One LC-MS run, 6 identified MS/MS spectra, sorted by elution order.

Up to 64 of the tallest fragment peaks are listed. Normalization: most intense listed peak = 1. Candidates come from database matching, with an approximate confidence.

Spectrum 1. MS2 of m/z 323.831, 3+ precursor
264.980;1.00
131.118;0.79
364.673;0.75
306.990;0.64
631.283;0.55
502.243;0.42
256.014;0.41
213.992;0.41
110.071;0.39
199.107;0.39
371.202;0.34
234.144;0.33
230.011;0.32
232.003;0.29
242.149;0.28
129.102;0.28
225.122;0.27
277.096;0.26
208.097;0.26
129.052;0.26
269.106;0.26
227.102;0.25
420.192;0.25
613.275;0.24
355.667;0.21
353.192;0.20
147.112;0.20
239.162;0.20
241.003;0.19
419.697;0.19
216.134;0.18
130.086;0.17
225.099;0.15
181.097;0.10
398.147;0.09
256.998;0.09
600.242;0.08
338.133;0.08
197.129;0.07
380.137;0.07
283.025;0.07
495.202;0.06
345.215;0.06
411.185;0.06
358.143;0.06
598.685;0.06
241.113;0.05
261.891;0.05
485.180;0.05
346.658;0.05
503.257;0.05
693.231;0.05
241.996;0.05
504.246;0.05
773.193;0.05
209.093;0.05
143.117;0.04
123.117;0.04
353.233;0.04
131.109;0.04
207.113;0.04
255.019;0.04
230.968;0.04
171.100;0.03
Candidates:
  LQPEMHSK | 99%
Monoisotopic mass: 968.4750 Da | Neutral mass: 968.471 Da
Identified fragments:
imm. H	110.07
y1-H2O	129.10
y1-NH3	130.09
y1	147.11
y2-H2O	216.13
b2-NH3	225.12
y2	234.14
b2	242.15
y3-H2O	353.19
y6-H2O²⁺	355.67
internal-PEM	358.14
y6²⁺	364.67
y3	371.20
internal-EMH-H2O	380.14
internal-EMH	398.15
y7-H2O²⁺	419.70
y7-NH3²⁺	420.19
internal-EMHS	485.18
internal-PEMH	495.20
y4	502.24
y5-H2O	613.28
y5	631.28

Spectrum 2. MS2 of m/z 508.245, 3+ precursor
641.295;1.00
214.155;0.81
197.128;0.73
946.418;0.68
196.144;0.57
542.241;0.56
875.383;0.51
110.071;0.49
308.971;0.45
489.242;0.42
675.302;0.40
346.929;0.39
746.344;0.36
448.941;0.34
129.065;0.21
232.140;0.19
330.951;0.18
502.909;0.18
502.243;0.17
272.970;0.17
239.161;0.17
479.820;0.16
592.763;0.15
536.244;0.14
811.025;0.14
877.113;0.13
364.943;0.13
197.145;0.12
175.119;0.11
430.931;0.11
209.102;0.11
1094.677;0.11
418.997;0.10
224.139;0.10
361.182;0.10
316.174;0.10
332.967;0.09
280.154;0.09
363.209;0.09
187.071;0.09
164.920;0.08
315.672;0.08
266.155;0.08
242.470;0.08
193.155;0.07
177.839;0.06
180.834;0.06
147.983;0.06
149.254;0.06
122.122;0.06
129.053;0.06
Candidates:
  QIPTHAEAGEQEGR | 99%
Monoisotopic mass: 1521.7172 Da | From protein: Zinc finger protein with KRAB and SCAN domains 4 (ZKSCAN4, Q969J2) | Species: Homo sapiens | Neutral mass: 1521.713 Da
Identified fragments:
imm. H	110.07
internal-AG	129.07
y1	175.12
internal-GE	187.07
internal-HA	209.10
a2	214.16
b2-H2O	224.14
y2	232.14
b5-H2O²⁺	280.15
b6-H2O²⁺	315.67
y3	361.18
y4	489.24
precursor-H2O³⁺	502.24
internal-PTHAE	536.24
y10²⁺	542.24
y11²⁺	592.76
y12²⁺	641.30
y6	675.30
y7	746.34
y8	875.38
y9	946.42

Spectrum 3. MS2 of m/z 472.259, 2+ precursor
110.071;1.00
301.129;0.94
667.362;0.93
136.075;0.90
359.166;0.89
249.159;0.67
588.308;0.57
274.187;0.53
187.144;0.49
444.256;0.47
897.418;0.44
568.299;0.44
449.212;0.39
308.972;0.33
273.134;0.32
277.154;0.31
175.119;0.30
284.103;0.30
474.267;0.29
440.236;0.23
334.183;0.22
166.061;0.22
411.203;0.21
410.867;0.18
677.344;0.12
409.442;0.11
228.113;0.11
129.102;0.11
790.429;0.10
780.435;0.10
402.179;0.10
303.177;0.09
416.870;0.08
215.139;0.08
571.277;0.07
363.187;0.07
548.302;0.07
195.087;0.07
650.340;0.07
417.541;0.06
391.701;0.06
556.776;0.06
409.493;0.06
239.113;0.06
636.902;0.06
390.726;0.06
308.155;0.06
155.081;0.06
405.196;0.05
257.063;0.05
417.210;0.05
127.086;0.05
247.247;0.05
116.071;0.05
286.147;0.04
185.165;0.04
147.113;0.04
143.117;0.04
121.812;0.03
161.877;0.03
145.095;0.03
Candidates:
  YLVQHQR | 99%
Monoisotopic mass: 942.5035 Da | Neutral mass: 942.503 Da
Identified fragments:
imm. H	110.07
imm. Y	136.08
y1	175.12
a2	249.16
b2	277.15
y2-NH3	286.15
y2	303.18
y5²⁺	334.18
y6²⁺	390.73
y3	440.24
y4	568.30
y5-NH3	650.34
y5	667.36

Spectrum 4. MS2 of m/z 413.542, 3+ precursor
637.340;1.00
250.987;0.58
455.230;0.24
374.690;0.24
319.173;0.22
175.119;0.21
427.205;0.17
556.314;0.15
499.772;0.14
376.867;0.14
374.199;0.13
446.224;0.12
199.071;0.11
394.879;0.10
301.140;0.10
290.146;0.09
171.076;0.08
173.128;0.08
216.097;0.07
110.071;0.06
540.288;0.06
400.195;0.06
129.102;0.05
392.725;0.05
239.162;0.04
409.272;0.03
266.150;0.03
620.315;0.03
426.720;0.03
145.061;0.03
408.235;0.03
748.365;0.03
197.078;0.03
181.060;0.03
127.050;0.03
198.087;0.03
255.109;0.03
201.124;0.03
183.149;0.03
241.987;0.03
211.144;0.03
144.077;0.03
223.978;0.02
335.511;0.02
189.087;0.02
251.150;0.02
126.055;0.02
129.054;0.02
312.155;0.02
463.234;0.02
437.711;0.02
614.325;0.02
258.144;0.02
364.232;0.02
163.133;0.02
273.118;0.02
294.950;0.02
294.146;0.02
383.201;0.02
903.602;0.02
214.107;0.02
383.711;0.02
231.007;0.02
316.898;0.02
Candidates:
  ESLGSQPLHDR | 99%
Monoisotopic mass: 1237.6051 Da | From protein: Zinc finger protein with KRAB and SCAN domains 4 (ZKSCAN4, Q969J2) | Species: Homo sapiens | Neutral mass: 1237.604 Da
Identified fragments:
imm. H	110.07
internal-GS-H2O	127.05
internal-GS	145.06
internal-SL-CO	173.13
y1	175.12
internal-PL-CO	183.15
a2	189.09
internal-SQ-H2O	198.09
b2-H2O	199.07
internal-SL	201.12
internal-PL	211.14
y3²⁺	214.11
internal-SQ	216.10
internal-LH	251.15
internal-SLG	258.14
y2-NH3	273.12
y2	290.15
b3-H2O	312.16
y5²⁺	319.17
y6-H2O²⁺	374.20
y6-NH3²⁺	374.69
y6²⁺	383.20
y7²⁺	426.72
y3	427.21
y8-H2O²⁺	446.22
y8²⁺	455.23
y4	540.29
y5-NH3	620.32
y5	637.34
y6-NH3	748.37

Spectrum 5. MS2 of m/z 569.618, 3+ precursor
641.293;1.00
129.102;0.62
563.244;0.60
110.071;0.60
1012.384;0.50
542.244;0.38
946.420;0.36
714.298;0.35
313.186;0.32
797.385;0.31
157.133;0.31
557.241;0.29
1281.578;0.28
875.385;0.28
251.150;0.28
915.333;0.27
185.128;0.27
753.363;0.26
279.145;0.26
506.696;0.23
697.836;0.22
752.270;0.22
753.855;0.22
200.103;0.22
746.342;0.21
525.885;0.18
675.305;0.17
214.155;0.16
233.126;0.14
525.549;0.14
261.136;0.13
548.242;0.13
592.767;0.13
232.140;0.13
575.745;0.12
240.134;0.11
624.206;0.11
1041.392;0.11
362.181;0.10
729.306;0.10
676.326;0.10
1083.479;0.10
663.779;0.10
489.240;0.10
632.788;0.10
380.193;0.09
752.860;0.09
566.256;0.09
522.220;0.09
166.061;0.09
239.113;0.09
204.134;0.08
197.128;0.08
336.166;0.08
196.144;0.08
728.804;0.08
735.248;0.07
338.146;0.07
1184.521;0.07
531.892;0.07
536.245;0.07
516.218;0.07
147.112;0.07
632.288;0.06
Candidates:
  IAQIPTHAEAGEQEGR | 99%
Monoisotopic mass: 1705.8384 Da | From protein: Zinc finger protein with KRAB and SCAN domains 4 (ZKSCAN4, Q969J2) | Species: Homo sapiens | Neutral mass: 1705.832 Da
Identified fragments:
imm. H	110.07
a2	157.13
b2	185.13
internal-AQ	200.10
y2	232.14
internal-TH	239.11
b3	313.19
internal-PTH	336.17
internal-HAE	338.15
y4	489.24
internal-PTHAE	536.25
y10²⁺	542.24
y11²⁺	592.77
y12-H2O²⁺	632.29
y12-H2O²⁺ isotope	632.79
y12²⁺	641.29
y6	675.31
y13²⁺	697.84
y7	746.34
y14-H2O²⁺	752.86
y15²⁺	797.39
y8	875.39
y9	946.42
y10	1083.48
y11	1184.52
y12	1281.58

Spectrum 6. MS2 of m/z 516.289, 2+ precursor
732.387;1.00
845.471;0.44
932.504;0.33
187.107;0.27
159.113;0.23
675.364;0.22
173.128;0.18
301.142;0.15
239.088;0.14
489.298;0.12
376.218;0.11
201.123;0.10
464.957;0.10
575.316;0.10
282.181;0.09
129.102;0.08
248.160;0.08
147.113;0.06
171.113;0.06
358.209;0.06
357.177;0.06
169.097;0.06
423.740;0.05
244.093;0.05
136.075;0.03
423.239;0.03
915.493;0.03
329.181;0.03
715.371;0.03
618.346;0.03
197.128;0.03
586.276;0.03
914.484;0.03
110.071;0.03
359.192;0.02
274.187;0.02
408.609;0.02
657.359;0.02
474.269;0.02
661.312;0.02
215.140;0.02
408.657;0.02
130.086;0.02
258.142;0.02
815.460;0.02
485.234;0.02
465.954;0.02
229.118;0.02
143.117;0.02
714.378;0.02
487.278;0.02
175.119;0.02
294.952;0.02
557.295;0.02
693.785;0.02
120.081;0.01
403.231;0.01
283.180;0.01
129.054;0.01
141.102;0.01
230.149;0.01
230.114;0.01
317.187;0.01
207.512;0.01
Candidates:
  VSLGGEIQTK | 99%
Monoisotopic mass: 1030.5659 Da | From protein: Zinc finger protein with KRAB and SCAN domains 4 (ZKSCAN4, Q969J2) | Species: Homo sapiens | Neutral mass: 1030.563 Da
Identified fragments:
y1-H2O	129.10
y1-NH3	130.09
internal-LG-CO	143.12
y1	147.11
a2	159.11
b2-H2O	169.10
internal-LG	171.11
internal-SL-CO	173.13
b2	187.11
internal-SL	201.12
internal-QT	230.11
y2-H2O	230.15
internal-GGE	244.09
y2	248.16
internal-SLG	258.14
b3-H2O	282.18
y6-H2O²⁺	329.18
internal-LGGE	357.18
y3-H2O	358.21
y3-NH3	359.19
y3	376.22
y8²⁺	423.24
y4	489.30
y5	618.35
y6-H2O	657.36
y6	675.36
y7-H2O	714.38
y7	732.39
y8	845.47
y9-H2O	914.48
y9-H2O isotope	915.49
y9	932.50

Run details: Sample source (organism): Homo sapiens. Fragmentation used: HCD.